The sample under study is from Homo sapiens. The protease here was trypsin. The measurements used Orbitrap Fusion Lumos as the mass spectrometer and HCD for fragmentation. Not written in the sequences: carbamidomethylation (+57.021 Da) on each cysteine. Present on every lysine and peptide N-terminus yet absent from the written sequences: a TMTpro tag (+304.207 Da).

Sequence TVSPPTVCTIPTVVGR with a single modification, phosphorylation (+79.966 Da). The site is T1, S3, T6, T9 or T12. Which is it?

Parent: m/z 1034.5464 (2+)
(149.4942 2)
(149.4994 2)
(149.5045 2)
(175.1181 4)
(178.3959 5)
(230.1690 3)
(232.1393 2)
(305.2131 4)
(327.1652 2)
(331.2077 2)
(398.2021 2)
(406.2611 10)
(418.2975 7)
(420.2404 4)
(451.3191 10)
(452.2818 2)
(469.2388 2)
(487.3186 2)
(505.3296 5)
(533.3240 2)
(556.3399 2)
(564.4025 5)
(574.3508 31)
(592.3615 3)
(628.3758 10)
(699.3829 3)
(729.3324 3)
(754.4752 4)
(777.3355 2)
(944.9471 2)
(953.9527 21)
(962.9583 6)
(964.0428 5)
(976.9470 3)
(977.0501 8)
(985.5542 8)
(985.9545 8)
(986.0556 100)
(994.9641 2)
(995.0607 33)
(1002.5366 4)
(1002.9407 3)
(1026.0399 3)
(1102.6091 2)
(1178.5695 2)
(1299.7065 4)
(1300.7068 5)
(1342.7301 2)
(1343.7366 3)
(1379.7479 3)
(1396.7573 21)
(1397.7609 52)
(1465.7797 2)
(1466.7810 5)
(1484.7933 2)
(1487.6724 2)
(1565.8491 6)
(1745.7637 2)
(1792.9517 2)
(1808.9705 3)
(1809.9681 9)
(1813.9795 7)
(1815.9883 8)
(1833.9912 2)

The evidence from b1 at 406.2611 and b2 at 505.3296 fits S3 and not T1. Modification at S3 explains y12 at 1299.7065 and y13 at 1396.7573; modification at T6 does not. y9 at 1002.5366, y12 at 1299.7065 and y13 at 1396.7573: consistent with S3, not with T9. The site is S3, that is, TVS[+79.9663]PPTVCTIPTVVGR.

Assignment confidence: confident
Peak labels: 175.1181 y1 | 232.1393 y2 | 331.2077 y3 | 628.3758 y6 | 1002.5366 y9 | 1299.7065 y12 | 1396.7573 y13 | 406.2611 b1 | 505.3296 b2 | 1465.7797 y14-H3PO4 | 487.3186 b2-H2O | 574.3508 b3-H3PO4 | 1342.7301 b10-H3PO4 | 985.5542 precursor-H3PO4 2+ | 305.2131 whole tag | 1300.7068 y12 13C